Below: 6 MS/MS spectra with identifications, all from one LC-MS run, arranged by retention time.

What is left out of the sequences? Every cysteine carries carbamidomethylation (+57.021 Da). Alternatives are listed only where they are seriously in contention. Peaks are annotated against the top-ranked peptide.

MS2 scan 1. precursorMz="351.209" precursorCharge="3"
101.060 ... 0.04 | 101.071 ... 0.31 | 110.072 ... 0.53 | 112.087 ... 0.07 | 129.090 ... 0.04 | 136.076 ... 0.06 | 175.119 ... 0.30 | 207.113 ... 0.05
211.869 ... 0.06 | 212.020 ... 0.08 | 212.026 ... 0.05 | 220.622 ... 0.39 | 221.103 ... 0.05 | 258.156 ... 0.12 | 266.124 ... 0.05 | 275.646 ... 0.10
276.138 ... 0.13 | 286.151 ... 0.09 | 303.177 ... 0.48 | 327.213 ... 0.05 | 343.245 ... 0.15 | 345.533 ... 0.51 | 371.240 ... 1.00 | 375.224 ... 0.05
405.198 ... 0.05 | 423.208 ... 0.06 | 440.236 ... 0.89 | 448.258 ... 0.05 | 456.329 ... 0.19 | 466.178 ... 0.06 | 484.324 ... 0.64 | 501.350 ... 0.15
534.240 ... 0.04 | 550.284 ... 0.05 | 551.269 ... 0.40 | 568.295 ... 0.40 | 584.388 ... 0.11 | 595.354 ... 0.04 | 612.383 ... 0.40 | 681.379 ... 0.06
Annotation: y1 +R 175.119, y2 +Q 303.177, y3 +H 440.236, y3^2 220.622, y4 +Q 568.295, y5 +L 681.379, y7^2 +TL 448.258, b2 +RT 258.156, b3 +L 371.240, b4 +L 484.324, b5 +Q 612.383, b6^2 +H 375.224, y2-17 286.151, y3-17 423.208, y4-18 550.284, y4-17 551.269, y4-17^2 276.138, b5-17 595.354, a3 343.245, a4 456.329, a5 584.388, precursor-17^3 345.533, int QH 266.124, imm(Q) 101.071, imm(H) 110.072, imm(R-17) 112.087
Sequences that fit:
#1 RTLLQHQR (confident)

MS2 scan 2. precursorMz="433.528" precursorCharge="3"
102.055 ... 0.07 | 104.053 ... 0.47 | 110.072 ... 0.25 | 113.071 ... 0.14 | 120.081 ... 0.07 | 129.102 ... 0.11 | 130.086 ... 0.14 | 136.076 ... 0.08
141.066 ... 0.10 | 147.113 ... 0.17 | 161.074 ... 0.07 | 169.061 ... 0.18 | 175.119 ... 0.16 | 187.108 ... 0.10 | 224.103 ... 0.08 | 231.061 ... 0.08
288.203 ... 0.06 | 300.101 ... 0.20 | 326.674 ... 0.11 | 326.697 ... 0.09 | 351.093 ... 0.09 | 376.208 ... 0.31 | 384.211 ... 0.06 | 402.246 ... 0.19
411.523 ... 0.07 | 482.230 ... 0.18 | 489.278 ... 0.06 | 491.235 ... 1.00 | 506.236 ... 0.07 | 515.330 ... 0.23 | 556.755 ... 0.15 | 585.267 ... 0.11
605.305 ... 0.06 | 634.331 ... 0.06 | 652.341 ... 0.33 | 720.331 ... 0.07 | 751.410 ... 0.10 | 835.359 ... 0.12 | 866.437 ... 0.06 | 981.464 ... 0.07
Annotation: y1 +K 147.113, y4 +RAD 489.278, y5 +Y 652.341, y5^2 326.674, y6 +V 751.410, y6^2 376.208, y7 +D 866.437, y8 +D 981.464, y8^2 491.235, y9^2 +M 556.755, y10^2 +G 585.267, y1-18 129.102, y1-17 130.086, y5-18 634.331, y8-18^2 482.230, b2-18 169.061, b3-18 300.101, a1 102.055, int DD 231.061, int YRAD 506.236, imm(M) 104.053, imm(Y) 136.076
Sequences that fit:
#1 EGMDDVYRADK (confident)

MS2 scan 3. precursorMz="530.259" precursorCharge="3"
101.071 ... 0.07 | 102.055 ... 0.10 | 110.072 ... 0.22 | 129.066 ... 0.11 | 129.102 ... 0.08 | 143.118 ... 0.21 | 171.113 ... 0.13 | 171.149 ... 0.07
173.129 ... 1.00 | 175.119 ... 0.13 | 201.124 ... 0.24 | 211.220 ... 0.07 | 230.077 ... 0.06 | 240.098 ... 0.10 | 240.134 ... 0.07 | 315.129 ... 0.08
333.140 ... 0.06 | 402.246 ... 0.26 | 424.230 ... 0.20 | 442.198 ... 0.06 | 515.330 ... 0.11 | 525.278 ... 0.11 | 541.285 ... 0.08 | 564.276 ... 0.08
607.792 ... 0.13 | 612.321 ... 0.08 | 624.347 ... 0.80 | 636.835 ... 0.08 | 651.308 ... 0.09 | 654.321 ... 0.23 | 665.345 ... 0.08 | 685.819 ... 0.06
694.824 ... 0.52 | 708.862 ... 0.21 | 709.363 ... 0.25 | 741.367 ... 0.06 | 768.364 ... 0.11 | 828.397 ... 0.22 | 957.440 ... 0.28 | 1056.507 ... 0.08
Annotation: y1 +R 175.119, y4 +THQ 541.285, y5 +A 612.321, y6 +E 741.367, y7 +S 828.397, y8 +E 957.440, y9 +V 1056.507, y10^2 +A 564.276, y11^2 +S 607.792, y12^2 +S 651.308, y13^2 +S 694.824, b2 +SL 201.124, y13-18^2 685.819, a2 173.129, int AV-28 143.118, int AV 171.113, int SSSA 333.140, imm(Q) 101.071, imm(E) 102.055, imm(H) 110.072
Sequences that fit:
#1 SLSSSAVESEATHQR (confident)

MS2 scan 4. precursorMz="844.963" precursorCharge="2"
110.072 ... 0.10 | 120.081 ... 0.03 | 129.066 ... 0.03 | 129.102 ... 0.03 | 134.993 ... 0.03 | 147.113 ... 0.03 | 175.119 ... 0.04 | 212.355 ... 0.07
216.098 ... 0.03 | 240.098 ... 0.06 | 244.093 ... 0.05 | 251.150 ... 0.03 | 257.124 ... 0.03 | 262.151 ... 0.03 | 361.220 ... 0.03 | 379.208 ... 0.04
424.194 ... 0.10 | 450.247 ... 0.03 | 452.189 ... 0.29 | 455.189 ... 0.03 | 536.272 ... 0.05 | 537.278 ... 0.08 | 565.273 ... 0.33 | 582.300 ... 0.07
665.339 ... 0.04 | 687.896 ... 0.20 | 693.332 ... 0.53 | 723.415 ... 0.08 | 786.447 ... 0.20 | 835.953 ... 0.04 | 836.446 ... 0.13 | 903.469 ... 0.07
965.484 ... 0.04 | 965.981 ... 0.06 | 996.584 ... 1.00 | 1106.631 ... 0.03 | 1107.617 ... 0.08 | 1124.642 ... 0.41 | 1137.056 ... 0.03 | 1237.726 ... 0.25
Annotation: y1 +R 175.119, y2 +S 262.151, y3 +V 361.220, y7 786.447, y9 +PL 996.584, y10 +Q 1124.642, y11 +L 1237.726, y12^2 +H 687.896, y13^2 +A 723.415, b2 +DQ 244.093, b4 +AH 452.189, b5 +L 565.273, b6 +Q 693.332, b8 +PL 903.469, y10-18 1106.631, y10-17 1107.617, a2 216.098, a4 424.194, a5 537.278, a6 665.339, precursor-18^2 835.953, precursor-17^2 836.446, int HL 251.150, int HLQ 379.208, int QAHL 450.247, imm(H) 110.072
Sequences that fit:
#1 DQAHLQPLPTQVVSR (confident)

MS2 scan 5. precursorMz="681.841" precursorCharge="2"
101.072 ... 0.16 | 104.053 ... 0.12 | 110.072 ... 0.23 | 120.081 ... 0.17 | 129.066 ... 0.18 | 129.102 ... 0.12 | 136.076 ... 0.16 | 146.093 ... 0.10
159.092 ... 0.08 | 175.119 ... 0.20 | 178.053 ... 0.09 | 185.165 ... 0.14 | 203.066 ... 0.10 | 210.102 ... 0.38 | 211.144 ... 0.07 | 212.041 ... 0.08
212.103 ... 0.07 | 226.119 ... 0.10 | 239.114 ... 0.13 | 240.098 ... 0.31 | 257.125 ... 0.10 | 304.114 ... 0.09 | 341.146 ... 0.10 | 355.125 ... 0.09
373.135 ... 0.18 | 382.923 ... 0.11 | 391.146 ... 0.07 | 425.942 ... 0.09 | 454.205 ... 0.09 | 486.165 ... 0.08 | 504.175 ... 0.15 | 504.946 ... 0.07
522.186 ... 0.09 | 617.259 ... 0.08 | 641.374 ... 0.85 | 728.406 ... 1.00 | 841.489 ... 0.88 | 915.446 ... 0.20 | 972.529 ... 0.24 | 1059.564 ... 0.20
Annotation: y1 +R 175.119, y6 641.374, y7 +S 728.406, y8 +L 841.489, y9 +M 972.529, y10 +S 1059.564, b2 +SD 203.066, b3 +T 304.114, b4 +S 391.146, b5 +M 522.186, b4-18 373.135, b5-18 504.175, b6-18 617.259, int PL 211.144, int NAA 257.125, imm(M) 104.053
Sequences that fit:
#1 SDTSMLSPLNAAR (confident)

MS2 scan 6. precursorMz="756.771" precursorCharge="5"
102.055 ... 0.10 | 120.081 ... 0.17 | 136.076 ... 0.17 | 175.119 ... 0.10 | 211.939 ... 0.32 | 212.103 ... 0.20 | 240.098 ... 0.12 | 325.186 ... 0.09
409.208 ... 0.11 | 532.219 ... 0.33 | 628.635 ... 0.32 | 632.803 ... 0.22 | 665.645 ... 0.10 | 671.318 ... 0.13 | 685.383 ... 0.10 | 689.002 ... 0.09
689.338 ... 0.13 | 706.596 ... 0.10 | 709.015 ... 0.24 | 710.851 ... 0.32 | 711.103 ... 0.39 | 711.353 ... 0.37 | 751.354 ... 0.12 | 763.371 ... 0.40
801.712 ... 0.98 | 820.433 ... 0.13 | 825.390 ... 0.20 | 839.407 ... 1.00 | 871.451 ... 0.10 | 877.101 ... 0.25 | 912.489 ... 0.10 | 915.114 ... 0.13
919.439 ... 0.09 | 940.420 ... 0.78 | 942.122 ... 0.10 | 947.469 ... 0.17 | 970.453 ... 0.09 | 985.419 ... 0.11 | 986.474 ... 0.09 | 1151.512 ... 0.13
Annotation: y1 +R 175.119, y16^3 628.635, y17^3 +Q 671.318, y18^3 +I 709.015, y19^3 +Y 763.371, y20^3 +D 801.712, y21^3 +L 839.407, y22^3 +I 877.101, y23^3 +N 915.114, y24^3 +P 947.469, b4 532.219, b7 +PPV 825.390, b8 +D 940.420, b10 +PN 1151.512, b11^2 +I 632.803, b12^2 +L 689.338, int PN 212.103, int PNI 325.186, int PPVD 409.208, imm(E) 102.055, imm(Y) 136.076
Sequences that fit:
#1 DREMPPVDPNILDYIQPSTQDREHSGMNVNRR (probable)

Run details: The sample comes from Homo sapiens. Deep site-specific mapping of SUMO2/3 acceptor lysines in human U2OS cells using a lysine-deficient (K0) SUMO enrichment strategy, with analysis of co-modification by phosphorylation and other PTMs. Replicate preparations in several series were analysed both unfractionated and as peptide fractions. Experimental condition: strain: U2OS; material: cells; method: Q Exactive HF. The sample was digested using trypsin. The technique used to fragment the peptides was HCD.